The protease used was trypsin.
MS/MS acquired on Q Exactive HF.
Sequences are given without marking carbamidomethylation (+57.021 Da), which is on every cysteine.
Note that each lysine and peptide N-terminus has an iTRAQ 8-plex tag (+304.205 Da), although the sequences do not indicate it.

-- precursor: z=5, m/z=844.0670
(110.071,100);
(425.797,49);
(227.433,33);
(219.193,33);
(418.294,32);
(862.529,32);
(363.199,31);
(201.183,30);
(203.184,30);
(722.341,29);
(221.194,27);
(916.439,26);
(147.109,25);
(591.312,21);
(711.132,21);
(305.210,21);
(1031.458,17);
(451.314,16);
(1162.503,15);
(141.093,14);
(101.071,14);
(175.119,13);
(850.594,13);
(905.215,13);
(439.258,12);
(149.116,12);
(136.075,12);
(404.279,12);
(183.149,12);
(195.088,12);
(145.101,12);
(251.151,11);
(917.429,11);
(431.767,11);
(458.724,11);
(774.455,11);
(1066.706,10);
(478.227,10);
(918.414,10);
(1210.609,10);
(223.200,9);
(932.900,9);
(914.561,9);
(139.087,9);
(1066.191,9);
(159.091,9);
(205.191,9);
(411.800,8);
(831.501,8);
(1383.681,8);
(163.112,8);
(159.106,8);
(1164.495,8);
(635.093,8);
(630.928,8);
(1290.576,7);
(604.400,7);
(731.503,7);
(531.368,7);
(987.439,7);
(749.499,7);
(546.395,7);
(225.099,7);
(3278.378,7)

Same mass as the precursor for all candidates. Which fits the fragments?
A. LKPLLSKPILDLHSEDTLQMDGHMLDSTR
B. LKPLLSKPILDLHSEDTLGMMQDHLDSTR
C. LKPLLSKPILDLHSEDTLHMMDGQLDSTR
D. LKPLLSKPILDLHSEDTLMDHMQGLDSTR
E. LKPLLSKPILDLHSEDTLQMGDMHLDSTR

A, LKPLLSKPILDLHSEDTLQMDGHMLDSTR. Matches (b and y ions) = 18 for A, 13 for B, 13 for C, 13 for D and 15 for E.

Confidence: 0.99
Interpreted peaks: immonium H at 110.071, b2(2+) at 425.797, b1 at 418.294, y3 at 363.199, y6 at 722.341, y8 at 916.439, y5 at 591.312, b11(3+) at 711.132, y9 at 1031.458, y10 at 1162.503, immonium Q at 101.071, y1 at 175.119, b2 at 850.594, PILD internal at 439.258, GH internal at 195.088, LH internal at 251.151, y8(2+) at 458.724, y4 at 478.227, y16(2+) at 918.414, b11(2+) at 1066.191, b9(3+) at 635.093, b6(2+) at 630.928, y11 at 1290.576, HS internal at 225.099